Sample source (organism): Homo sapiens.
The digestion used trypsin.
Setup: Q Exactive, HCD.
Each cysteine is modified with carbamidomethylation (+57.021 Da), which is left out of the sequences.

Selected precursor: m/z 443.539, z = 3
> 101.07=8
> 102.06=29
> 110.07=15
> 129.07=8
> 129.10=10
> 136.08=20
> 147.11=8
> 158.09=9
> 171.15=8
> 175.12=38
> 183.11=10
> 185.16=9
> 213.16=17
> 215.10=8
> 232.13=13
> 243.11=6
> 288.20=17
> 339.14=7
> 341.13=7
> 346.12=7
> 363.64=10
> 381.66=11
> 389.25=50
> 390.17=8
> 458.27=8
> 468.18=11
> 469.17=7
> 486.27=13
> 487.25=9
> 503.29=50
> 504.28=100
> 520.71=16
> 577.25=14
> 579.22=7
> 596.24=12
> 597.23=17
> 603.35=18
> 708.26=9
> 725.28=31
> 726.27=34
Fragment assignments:
102.06	immonium E
110.07	immonium H
158.09	y1-NH3
175.12	y1
215.10	internal VN(deam)
288.20	y2
339.14	b3
363.64	b6 2+
389.25	y3
468.18	b4
486.27	y4-H2O
487.25	y4-NH3
504.28	y4
579.22	b5-H2O
597.23	b5
603.35	y5
708.26	b6-H2O
726.27	b6
Likeliest peptide: SNHEQ(deam)EVN(deam)TLR, 85%; alternatively SN(deam)HEQEVN(deam)TLR, 10%
Localization is not certain.
Modifications: deamidation on Q5 and deamidation on N8; Chemical formula: C53H85N17O23; Calculated mass: 1327.6004 Da; Explained intensity: 58%; Bond coverage: 8 of 10; Order taken from the database: S1-H3